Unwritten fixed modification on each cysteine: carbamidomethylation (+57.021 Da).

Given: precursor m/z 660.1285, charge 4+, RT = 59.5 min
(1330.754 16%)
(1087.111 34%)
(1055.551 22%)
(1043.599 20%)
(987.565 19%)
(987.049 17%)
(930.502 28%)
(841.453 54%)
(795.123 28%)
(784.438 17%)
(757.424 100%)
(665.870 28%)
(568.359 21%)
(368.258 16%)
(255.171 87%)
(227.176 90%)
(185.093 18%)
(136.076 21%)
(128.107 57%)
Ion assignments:
- y_5, 568.359
- y_7 +SE, 784.438
- y_8 +G, 841.453
- y_10 +DV, 1055.551
- y_17^2+, 930.502
- y_18^2+ +I, 987.049
- y_19^2+ +L, 1043.599
- y_20^2+ +S, 1087.111
- y_21^3+ +P, 757.424
- y_22^3+ +L, 795.123
- b_2 +[Acetyl]-LV, 255.171
- b_3 +L, 368.258
- a_1, 128.107
- a_2, 227.176
- internal-PS, 185.093
- immonium Y, 136.076
Plausible peptides: {"[Acetyl]-LVLPSLISSRIYVVDVGSEPRAPK": "fairly high"}
Modifications: acetylation on the N-terminus
Molecular formula: C120H201N31O35
Share of listed intensity explained: 91%
From protein: Methanethiol oxidase (SELENBP1, Q13228)
Observed mass: 2636.485 Da

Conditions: Taxonomy: Homo sapiens. The protease here was trypsin. Peptides were fragmented with HCD.